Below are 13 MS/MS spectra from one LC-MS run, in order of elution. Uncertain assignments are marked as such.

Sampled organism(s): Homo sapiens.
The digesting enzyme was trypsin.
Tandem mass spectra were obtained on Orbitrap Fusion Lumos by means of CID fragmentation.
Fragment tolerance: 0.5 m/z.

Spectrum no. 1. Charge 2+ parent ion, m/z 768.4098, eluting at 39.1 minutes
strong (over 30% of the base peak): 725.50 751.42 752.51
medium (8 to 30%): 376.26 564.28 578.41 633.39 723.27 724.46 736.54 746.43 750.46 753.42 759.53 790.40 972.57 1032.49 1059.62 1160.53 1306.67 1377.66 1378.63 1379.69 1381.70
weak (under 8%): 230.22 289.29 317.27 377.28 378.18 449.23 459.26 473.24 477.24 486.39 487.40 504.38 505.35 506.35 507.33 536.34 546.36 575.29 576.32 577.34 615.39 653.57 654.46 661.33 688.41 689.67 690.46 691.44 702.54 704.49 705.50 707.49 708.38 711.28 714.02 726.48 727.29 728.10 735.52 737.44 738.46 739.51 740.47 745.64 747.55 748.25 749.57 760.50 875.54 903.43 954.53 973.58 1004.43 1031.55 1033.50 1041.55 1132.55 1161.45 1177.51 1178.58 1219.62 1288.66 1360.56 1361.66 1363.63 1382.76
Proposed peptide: [TMT6plex]-SC[Carbamidomethyl]SPELQ[Deamidated]QK[TMT6plex] [about even] or [TMT6plex]-SC[Carbamidomethyl]SPELQQ[Deamidated]K[TMT6plex] [about even]
The site of the modification is ambiguous.
Taxon: Homo sapiens
Observed mass: 1534.805 Da
Peak assignments, assuming the first: 317.27 -> b1, 376.26 -> y1, 377.28 -> y1 13C, 449.23 -> a2, 477.24 -> b2, 487.40 -> y2-NH3, 504.38 -> y2, 536.34 -> a3, 564.28 -> b3, 633.39 -> y3, 661.33 -> b4, 746.43 -> y4, 747.55 -> y4 13C, 759.53 -> p-H2O++, 790.40 -> b5, 875.54 -> y5, 903.43 -> b6, 972.57 -> y6, 973.58 -> y6 13C, 1032.49 -> b7, 1033.50 -> b7 13C, 1059.62 -> y7, 1160.53 -> b8, 1161.45 -> b8 13C, 1219.62 -> y8

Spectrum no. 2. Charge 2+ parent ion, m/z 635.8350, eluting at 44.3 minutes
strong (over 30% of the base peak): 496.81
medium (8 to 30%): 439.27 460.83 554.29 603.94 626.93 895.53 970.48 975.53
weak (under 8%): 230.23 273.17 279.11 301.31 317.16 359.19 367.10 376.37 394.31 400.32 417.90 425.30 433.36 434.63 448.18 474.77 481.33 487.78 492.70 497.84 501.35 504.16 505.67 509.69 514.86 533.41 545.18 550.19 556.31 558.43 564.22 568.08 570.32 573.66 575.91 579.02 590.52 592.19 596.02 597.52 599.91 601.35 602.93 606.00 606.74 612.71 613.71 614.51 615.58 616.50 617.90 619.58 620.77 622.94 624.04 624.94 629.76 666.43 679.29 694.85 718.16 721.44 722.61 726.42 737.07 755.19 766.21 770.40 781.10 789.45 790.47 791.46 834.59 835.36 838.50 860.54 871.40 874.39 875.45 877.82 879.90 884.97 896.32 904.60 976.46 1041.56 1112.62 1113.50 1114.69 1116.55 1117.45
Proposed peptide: [TMT6plex]-AVTGYRDPY [almost certain]
Explained intensity: 45%
Bond coverage: 7 of 8
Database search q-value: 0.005
Taxon: Homo sapiens
Observed mass: 1269.655 Da
Stretches of unproven order: P8-Y9
Peak assignments: 273.17 -> a1, 279.11 -> y2, 301.31 -> b1, 400.32 -> b2, 439.27 -> b6++, 496.81 -> b7++, 558.43 -> b4, 626.93 -> p-H2O++, 721.44 -> b5, 722.61 -> b5 13C, 770.40 -> y6, 860.54 -> b6-NH3, 871.40 -> y7, 970.48 -> y8, 975.53 -> b7-NH3, 976.46 -> b7-NH3 13C

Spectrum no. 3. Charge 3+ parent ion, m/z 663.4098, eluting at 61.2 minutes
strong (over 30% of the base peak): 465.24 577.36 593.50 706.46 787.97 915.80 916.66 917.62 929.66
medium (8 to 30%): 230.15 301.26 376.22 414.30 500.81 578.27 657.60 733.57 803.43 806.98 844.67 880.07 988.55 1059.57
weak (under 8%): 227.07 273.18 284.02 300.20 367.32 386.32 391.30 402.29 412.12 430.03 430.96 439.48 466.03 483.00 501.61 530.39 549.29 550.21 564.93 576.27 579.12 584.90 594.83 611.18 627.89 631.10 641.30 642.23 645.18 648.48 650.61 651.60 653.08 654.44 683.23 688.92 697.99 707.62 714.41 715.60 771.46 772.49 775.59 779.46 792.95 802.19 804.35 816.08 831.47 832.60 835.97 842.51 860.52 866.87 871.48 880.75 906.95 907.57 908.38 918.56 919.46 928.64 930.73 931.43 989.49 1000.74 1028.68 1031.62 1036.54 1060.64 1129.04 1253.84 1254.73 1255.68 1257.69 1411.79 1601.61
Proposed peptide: [TMT6plex]-ALYPEGQAPVK[TMT6plex]K[TMT6plex] [almost certain]
Explained intensity: 60%
Bond coverage: 10 of 11
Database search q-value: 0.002
Taxon: Homo sapiens
Observed mass: 1987.208 Da
Stretches of unproven order: P4-E5
Peak assignments: 301.26 -> b1, 367.32 -> y2++, 376.22 -> y1, 386.32 -> a2, 414.30 -> b2, 430.96 -> b6++, 465.24 -> y4++, 500.81 -> y5++, 530.39 -> b8++, 549.29 -> a3, 564.93 -> y6++, 577.36 -> b3, 578.27 -> b3 13C, 593.50 -> y7++, 657.60 -> p-H2O+++, 706.46 -> y9++, 733.57 -> y2, 787.97 -> y10++, 803.43 -> b5, 804.35 -> b5 13C, 806.98 -> b11++, 832.60 -> y3, 844.67 -> y11++, 860.52 -> b6, 929.66 -> y4, 930.73 -> y4 13C, 988.55 -> b7, 989.49 -> b7 13C, 1000.74 -> y5, 1059.57 -> b8, 1060.64 -> b8 13C, 1255.68 -> b10

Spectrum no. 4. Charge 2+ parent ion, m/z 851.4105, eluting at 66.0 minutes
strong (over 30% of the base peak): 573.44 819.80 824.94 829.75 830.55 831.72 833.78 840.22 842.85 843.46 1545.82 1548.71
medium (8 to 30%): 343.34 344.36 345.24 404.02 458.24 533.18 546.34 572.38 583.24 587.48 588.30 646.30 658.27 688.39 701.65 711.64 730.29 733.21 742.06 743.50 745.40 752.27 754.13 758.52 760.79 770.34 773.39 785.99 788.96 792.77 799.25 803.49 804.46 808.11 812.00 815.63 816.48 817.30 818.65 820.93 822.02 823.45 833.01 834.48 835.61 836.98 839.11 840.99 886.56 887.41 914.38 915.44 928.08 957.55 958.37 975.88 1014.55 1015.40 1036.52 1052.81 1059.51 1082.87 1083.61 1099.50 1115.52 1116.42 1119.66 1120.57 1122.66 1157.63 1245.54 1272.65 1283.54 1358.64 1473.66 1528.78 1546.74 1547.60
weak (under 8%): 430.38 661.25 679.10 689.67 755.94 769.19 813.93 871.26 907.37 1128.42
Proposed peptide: [TMT6plex]-DLETGTC[Carbamidomethyl]IYMNR [about even]
Observed mass: 1700.806 Da
Peak assignments: 345.24 -> b1, 430.38 -> a2, 458.24 -> b2, 583.24 -> y4, 587.48 -> b3, 588.30 -> b3 13C, 688.39 -> b4, 745.40 -> b5, 842.85 -> p-H2O++, 957.55 -> y7, 1014.55 -> y8, 1115.52 -> y9, 1119.66 -> b8

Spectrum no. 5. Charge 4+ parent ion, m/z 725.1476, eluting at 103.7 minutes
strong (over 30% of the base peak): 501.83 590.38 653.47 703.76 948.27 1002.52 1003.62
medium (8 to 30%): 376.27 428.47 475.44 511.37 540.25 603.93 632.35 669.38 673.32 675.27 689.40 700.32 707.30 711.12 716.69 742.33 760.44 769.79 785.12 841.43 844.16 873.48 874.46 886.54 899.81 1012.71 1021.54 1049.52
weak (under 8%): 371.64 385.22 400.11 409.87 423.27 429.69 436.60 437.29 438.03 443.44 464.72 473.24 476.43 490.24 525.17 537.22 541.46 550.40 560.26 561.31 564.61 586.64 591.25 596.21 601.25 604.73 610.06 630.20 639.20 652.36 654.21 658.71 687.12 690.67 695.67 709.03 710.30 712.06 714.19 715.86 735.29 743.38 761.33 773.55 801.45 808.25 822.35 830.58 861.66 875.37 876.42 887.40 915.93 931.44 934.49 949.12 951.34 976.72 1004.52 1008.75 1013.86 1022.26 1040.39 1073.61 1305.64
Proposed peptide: [TMT6plex]-NTDISIEPPSAQLEVQAGQVDVK[TMT6plex] isolated at M+1 [almost certain]
Explained intensity: 44%
Bond coverage: 11 of 22
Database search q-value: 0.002
Taxon: Homo sapiens
Observed mass: 2896.561 Da (M+1 peak)
Stretches of unproven order: N1-D3, P9-V15, Q16-Q19
Peak assignments: 376.27 -> y1, 475.44 -> y2, 476.43 -> y2 13C, 501.83 -> b7++, 560.26 -> b3, 590.38 -> y3, 591.25 -> y3 13C, 673.32 -> b4, 689.40 -> y4, 742.33 -> b5-H2O or b12++, 760.44 -> b5, 761.33 -> b5 13C, 873.48 -> b6, 899.81 -> y15++, 948.27 -> y16++, 1002.52 -> b7, 1003.62 -> b7 13C, 1012.71 -> y17++, 1073.61 -> y8

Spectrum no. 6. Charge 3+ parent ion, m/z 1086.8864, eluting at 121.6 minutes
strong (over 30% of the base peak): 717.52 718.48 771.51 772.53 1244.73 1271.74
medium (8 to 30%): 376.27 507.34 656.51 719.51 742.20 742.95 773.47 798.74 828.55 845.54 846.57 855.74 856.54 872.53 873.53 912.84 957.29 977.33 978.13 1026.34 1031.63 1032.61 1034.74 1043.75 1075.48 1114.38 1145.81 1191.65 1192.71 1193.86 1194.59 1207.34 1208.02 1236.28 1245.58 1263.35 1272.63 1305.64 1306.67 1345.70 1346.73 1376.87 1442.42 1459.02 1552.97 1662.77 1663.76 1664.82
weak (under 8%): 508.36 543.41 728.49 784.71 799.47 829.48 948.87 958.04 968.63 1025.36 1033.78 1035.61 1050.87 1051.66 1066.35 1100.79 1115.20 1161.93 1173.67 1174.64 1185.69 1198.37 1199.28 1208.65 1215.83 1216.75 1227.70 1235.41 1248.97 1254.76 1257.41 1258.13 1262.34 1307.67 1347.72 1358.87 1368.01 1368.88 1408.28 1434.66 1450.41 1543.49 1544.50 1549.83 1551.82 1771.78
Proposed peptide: [TMT6plex]-LTVIDTPGFGDHINN[Deamidated]ENC[Carbamidomethyl]WQPIMK[TMT6plex] [more likely than not] or [TMT6plex]-LTVIDTPGFGDHIN[Deamidated]NENC[Carbamidomethyl]WQPIMK[TMT6plex] [less likely]
The site of the modification is ambiguous.
Taxon: Homo sapiens
Observed mass: 3257.637 Da
Peak assignments, assuming the first: 376.27 -> y1, 507.34 -> y2, 508.36 -> y2 13C, 543.41 -> b3, 656.51 -> b4, 717.52 -> y4, 718.48 -> y4 13C, 742.20 -> b12++, 771.51 -> b5, 772.53 -> b5 13C, 798.74 -> b13++, 828.55 -> y5-NH3, 829.48 -> y5-NH3 13C, 845.54 -> y5, 855.74 -> b14++, 872.53 -> b6, 873.53 -> b6 13C, 912.84 -> b15++, 957.29 -> y13++, 968.63 -> b16-H2O++, 977.33 -> b16++, 1031.63 -> y6, 1034.74 -> b17++ or y15-H2O++, 1043.75 -> y15++, 1114.38 -> b18++, 1145.81 -> y17++, 1191.65 -> y7, 1208.02 -> b19++, 1244.73 -> y19++, 1271.74 -> b20++, 1305.64 -> y8, 1345.70 -> b11, 1358.87 -> y21++, 1376.87 -> b22++, 1408.28 -> y22++, 1434.66 -> y9, 1442.42 -> b23++, 1459.02 -> y23++, 1549.83 -> y10, 1663.76 -> y11, 1664.82 -> y11 13C

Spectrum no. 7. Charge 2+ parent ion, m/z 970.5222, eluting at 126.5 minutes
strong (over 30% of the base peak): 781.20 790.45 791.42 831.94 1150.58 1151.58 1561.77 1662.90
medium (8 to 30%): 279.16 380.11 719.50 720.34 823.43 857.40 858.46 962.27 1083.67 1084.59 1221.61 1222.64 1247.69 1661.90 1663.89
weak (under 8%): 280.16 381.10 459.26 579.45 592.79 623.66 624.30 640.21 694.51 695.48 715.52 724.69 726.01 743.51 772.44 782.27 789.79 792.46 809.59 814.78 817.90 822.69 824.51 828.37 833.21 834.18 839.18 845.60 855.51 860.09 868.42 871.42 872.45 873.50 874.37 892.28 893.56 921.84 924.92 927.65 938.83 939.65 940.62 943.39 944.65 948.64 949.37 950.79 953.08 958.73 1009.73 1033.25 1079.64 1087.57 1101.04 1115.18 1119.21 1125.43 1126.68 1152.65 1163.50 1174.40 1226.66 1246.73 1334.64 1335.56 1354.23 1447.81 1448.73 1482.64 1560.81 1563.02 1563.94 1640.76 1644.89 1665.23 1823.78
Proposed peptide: [TMT6plex]-AGTFIAPPVYSNITPY [almost certain]
Explained intensity: 26%
Bond coverage: 9 of 15
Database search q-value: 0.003
Taxon: Homo sapiens
Observed mass: 1939.030 Da
Stretches of unproven order: A1-T3, P7-V9, S11-N12, P15-Y16
Peak assignments: 279.16 -> y2, 380.11 -> y3, 459.26 -> b3, 719.50 -> b5, 772.44 -> b6-H2O, 790.45 -> b6, 857.40 -> y7, 962.27 -> p-NH3++, 1083.67 -> b9, 1150.58 -> y10, 1221.61 -> y11, 1246.73 -> b10, 1334.64 -> y12, 1335.56 -> y12 13C, 1447.81 -> b12, 1560.81 -> b13, 1644.89 -> b14-NH3, 1661.90 -> b14

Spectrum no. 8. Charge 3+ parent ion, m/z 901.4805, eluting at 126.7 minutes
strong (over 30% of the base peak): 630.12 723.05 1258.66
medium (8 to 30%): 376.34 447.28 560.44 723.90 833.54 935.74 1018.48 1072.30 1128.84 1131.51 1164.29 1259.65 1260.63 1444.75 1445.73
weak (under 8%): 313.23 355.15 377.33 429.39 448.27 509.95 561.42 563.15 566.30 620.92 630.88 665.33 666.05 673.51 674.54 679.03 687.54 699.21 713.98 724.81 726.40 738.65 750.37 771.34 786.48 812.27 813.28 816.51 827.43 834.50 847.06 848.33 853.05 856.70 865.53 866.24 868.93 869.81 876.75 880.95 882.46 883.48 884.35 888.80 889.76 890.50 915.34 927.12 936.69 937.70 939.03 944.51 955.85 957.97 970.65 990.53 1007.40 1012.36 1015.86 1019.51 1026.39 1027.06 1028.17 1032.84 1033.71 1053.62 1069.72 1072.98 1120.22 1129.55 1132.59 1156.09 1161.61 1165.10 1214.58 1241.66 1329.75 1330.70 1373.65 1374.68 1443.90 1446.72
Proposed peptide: [TMT6plex]-SVFYYEIQNAPEQAC[Carbamidomethyl]LLAK[TMT6plex] [almost certain]
Explained intensity: 66%
Bond coverage: 11 of 18
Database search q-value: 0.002
Taxon: Homo sapiens
Observed mass: 2701.420 Da
Stretches of unproven order: S1-Y4, Y5-E6, P11-A14
Peak assignments: 376.34 -> y1, 377.33 -> y1 13C, 447.28 -> y2, 448.27 -> y2 13C, 560.44 -> y3, 561.42 -> y3 13C, 630.12 -> y9++, 665.33 -> y10++, 673.51 -> y4, 674.54 -> y4 13C, 687.54 -> b9++, 723.05 -> b10++, 726.40 -> b4, 786.48 -> y12++, 833.54 -> y5, 834.50 -> y5 13C, 935.74 -> b14++, 990.53 -> a6, 1018.48 -> b6, 1019.51 -> b6 13C, 1072.30 -> b16++, 1128.84 -> b17++, 1131.51 -> b7, 1132.59 -> b7 13C, 1164.29 -> b18++, 1258.66 -> y9, 1329.75 -> y10, 1330.70 -> y10 13C, 1373.65 -> b9, 1374.68 -> b9 13C, 1443.90 -> y11, 1444.75 -> b10, 1445.73 -> b10 13C

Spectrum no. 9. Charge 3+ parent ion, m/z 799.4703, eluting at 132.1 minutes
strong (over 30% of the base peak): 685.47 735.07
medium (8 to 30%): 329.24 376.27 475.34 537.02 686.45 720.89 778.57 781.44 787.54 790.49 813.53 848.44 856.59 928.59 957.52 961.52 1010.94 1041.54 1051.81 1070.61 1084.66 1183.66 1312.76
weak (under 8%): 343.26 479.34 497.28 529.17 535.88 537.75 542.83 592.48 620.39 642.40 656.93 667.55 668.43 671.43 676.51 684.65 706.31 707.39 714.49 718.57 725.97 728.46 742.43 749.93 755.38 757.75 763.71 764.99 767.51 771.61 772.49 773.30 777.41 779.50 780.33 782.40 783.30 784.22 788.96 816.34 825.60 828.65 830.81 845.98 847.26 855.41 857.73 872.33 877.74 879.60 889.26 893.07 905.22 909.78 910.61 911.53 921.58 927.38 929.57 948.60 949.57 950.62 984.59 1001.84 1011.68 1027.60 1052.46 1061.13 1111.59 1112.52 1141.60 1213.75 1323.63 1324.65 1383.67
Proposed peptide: [TMT6plex]-VPAGNW[Trp->Kynurenin]VLIEGVDQPIVK[TMT6plex] [highly likely]
Explained intensity: 44%
Bond coverage: 12 of 17
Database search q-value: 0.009
Taxon: Homo sapiens
Observed mass: 2395.389 Da
Stretches of unproven order: P2-A3, G4-V7, P15-I16
Peak assignments: 329.24 -> b1, 376.27 -> y1, 475.34 -> y2, 497.28 -> b3, 685.47 -> y4, 686.45 -> y4 13C, 720.89 -> y11++, 735.07 -> b12++, 813.53 -> y5, 911.53 -> y6-NH3, 928.59 -> y6, 950.62 -> y15++, 957.52 -> b7, 961.52 -> b16++, 1010.94 -> b17++, 1027.60 -> y7, 1070.61 -> b8, 1084.66 -> y8, 1183.66 -> b9, 1213.75 -> y9, 1312.76 -> b10

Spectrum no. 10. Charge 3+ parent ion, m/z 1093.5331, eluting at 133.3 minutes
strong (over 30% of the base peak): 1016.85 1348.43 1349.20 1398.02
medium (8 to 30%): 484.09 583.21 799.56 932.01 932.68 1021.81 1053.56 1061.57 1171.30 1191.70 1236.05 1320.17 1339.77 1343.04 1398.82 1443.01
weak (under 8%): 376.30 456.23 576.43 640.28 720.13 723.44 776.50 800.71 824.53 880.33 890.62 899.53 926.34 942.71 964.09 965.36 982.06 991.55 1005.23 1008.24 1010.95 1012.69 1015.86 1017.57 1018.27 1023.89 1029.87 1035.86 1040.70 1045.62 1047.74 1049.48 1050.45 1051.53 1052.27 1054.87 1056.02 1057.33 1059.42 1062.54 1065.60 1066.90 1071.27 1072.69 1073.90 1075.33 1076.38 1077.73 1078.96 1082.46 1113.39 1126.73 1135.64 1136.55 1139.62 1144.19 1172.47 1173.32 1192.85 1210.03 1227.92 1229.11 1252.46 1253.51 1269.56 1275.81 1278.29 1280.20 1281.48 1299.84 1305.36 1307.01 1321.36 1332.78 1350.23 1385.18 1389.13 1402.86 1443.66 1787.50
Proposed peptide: C[Carbamidomethyl]APGVVGPAEADIDFDIIRNDNDTFTVK[TMT6plex] [highly likely]
Explained intensity: 38%
Bond coverage: 14 of 27
Taxon: Homo sapiens
Observed mass: 3277.577 Da
Stretches of unproven order: C1-A2, P3-V5, G7-A9, D12-I13, F15-D21, N22-D23
Peak assignments: 376.30 -> y1, 576.43 -> y3, 723.44 -> y4, 824.53 -> y5, 964.09 -> y14++, 991.55 -> b11-H2O, 1016.85 -> y26+++, 1021.81 -> y15++, 1053.56 -> y7, 1135.64 -> y17++, 1171.30 -> y18++, 1236.05 -> y19++, 1343.04 -> b25-H2O++, 1348.43 -> y22++, 1398.02 -> y23++, 1402.86 -> b26++, 1443.01 -> b27-H2O++

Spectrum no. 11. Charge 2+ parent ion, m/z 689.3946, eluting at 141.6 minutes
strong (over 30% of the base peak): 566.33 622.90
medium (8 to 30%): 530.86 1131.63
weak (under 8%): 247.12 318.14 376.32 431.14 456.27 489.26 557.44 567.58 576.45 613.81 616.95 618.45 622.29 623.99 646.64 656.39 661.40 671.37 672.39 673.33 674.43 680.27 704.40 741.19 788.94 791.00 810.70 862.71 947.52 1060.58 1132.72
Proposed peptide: [TMT6plex]-ILTFDQLALD [highly likely]
Explained intensity: 19%
Bond coverage: 4 of 9
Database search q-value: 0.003
Taxon: Homo sapiens
Observed mass: 1376.775 Da
Stretches of unproven order: I1-F4, D5-Q6, L9-D10
Peak assignments: 247.12 -> y2, 318.14 -> y3, 530.86 -> b7++, 656.39 -> y6-H2O, 674.43 -> y6, 680.27 -> p-H2O++, 947.52 -> b6, 1060.58 -> b7, 1131.63 -> b8, 1132.72 -> b8 13C

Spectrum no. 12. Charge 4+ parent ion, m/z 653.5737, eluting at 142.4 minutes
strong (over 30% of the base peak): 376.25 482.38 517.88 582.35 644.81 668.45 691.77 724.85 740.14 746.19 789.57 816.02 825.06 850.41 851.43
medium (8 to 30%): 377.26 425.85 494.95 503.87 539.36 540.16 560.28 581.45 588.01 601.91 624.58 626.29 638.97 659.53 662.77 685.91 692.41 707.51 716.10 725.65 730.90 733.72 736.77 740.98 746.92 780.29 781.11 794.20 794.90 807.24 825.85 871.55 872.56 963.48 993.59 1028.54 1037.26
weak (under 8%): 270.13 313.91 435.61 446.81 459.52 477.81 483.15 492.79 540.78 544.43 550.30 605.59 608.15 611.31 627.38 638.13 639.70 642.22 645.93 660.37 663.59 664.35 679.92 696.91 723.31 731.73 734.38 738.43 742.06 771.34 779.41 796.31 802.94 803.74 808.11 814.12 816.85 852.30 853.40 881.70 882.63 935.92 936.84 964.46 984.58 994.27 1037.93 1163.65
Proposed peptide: [TMT6plex]-TAFDDAIAELDTLNEDSYK[TMT6plex] plus a sodium ion in place of a proton (+21.982 Da), site not determined [highly likely]
Taxon: Homo sapiens
Observed mass: 2610.266 Da
Peak assignments: 270.13 -> y2++, 376.25 -> y1, 377.26 -> y1 13C, 425.85 -> b6++, 482.38 -> b7++, 503.87 -> y6++, 517.88 -> b8++, 539.36 -> y2, 560.28 -> y7++, 582.35 -> b9++, 626.29 -> y3, 627.38 -> y3 13C, 638.97 -> b10++, 664.35 -> b4, 668.45 -> y9++, 724.85 -> y10++, 746.92 -> b12++, 779.41 -> b5, 789.57 -> y11++, 825.06 -> y12++, 850.41 -> b6, 851.43 -> b6 13C, 935.92 -> b15++, 963.48 -> b7, 964.46 -> b7 13C, 993.59 -> b16++, 1037.26 -> b17++, 1163.65 -> b9

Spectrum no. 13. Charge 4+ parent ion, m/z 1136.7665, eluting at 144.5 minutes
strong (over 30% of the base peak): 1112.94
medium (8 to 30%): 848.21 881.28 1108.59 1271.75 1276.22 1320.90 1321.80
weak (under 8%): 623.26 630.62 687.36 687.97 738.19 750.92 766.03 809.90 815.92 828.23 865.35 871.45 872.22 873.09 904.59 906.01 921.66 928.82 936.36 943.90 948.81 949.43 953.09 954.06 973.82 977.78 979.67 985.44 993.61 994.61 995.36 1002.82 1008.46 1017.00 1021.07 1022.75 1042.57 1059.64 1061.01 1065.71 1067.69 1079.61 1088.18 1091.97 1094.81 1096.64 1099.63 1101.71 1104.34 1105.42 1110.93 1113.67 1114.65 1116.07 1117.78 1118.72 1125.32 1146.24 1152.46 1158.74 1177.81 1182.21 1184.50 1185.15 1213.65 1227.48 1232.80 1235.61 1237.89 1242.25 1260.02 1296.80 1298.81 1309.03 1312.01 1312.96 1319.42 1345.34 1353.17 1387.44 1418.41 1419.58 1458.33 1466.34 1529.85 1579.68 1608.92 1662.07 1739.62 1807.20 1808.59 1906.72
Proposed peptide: [TMT6plex]-NPLPNIDHELQELLIDRGEDVPS[Phospho]EEEEEEENGFEDR [more likely than not]
Observed mass: 4543.037 Da
Peak assignments: 630.62 -> b9++, 848.21 -> y7-H2O or b20+++, 881.28 -> b21+++, 993.61 -> b7, 994.61 -> b7 13C, 1042.57 -> b16++, 1108.59 -> b27-H3PO4+++, 1113.67 -> b8-NH3, 1114.65 -> b8-NH3 13C, 1213.65 -> b19++, 1235.61 -> y10-H2O, 1320.90 -> b21++, 1458.33 -> y24++